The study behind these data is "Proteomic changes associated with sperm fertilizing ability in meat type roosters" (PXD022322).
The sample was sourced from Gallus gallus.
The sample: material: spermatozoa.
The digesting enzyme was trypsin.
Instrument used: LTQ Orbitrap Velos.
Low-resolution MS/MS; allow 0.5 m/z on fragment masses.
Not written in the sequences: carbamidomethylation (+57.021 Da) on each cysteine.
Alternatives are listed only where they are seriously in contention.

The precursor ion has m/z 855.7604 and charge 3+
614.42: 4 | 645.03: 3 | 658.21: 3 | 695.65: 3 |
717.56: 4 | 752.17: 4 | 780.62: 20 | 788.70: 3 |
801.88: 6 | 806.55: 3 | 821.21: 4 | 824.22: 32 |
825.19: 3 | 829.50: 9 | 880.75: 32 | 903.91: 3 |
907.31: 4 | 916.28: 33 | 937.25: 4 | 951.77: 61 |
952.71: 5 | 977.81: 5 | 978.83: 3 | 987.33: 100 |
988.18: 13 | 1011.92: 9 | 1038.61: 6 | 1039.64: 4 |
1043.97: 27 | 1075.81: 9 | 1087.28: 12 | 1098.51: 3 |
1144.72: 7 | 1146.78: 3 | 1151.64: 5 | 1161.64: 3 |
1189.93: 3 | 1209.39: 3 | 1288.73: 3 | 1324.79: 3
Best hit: GGYDSIAAAISGLTHITGHEGGEPVR
Est. probability: 99%
Not ruled out: none in contention
Modifications: none
Formula: C110H173N33O38
Calculated monoisotopic mass: 2564.2619 Da
Matched intensity: 77%
Taxon: Gallus gallus
What each peak is: y_6 = 614.42; y_12++ = 645.03; y_13++ = 695.65; y_14++ = 752.17; y_15++ = 780.62; y_16++ = 824.22; y_17++ = 880.75; y_18++ = 916.28; y_19++ = 951.77; y_20++ = 987.33; y_10 = 1038.61; y_10 isotope = 1039.64; y_21++ = 1043.97; y_22++ = 1087.28; y_23++ = 1144.72; b_24++ = 1146.78; y_11 = 1151.64; y_12 = 1288.73